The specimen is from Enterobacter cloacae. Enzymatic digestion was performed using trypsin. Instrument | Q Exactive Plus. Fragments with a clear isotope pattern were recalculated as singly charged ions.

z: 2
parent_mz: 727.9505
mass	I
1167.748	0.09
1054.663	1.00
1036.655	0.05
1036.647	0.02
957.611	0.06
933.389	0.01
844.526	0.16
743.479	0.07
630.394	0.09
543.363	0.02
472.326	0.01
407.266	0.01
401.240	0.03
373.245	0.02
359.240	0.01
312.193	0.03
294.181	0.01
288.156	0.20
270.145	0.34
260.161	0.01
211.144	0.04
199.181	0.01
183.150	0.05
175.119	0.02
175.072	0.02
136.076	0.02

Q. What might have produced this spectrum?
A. SSILPLTLSALLAR
Probability correct: 0.99

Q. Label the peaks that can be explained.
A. {"y1": 175.119, "y3": 359.240, "y4": 472.326, "y5": 543.363, "y6": 630.394, "y7": 743.479, "y8": 844.526, "y9": 957.611, "y10": 1054.663, "y11": 1167.748, "b2": 175.072, "b3": 288.156, "b4": 401.240, "y10-H2O": 1036.655, "b3-H2O": 270.145, "a3": 260.161, "a4": 373.245, "int(LP-CO)": 183.150, "int(LP)": 211.144, "int(PLT-H2O)": 294.181, "int(PLT)": 312.193}